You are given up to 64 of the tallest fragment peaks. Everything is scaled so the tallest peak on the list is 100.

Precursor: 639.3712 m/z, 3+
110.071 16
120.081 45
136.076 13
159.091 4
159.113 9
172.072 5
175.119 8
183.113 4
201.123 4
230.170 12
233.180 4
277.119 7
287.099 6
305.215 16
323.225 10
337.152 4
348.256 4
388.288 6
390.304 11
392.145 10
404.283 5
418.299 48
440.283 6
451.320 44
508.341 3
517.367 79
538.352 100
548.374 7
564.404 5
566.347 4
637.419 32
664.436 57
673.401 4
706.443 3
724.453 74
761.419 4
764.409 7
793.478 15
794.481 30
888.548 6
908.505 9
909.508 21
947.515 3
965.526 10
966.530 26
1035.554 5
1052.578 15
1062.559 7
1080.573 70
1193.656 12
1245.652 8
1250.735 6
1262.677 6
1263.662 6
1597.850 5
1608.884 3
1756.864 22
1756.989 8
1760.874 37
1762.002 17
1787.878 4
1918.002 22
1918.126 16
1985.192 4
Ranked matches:
#1 (tmtpro)-IVFEDGNISVSK(tmtpro) (confidence 99%)
Mass error: +0.3 ppm
Intensity explained: 54%
Organism: Rattus norvegicus
Order not shown by the fragments: N7-I8
Fragment annotation: y1 (451.320); y2 (538.352); y3 (637.419); y4 (724.453); b1 (418.299); b2 (517.367); b3 (664.436); b4 (793.478); b5 (908.505); b6 (965.526); y4-H2O (706.443); b6-H2O (947.515); a1 (390.304); int GN (172.072); int IS-H2O (183.113); int IS (201.123); int FE (277.119); int DGN (287.099); int FED (392.145); imm(F) (120.081); tag ion (305.215)

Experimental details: The sample comes from Rattus norvegicus. Experimental condition: material: hippocampus; time: young adult (8 weeks old at start); tmt mix: ethanol gavage and water gavage rats; fraction: 9. Peptides were generated by digestion with trypsin. Instrument: Q Exactive HF.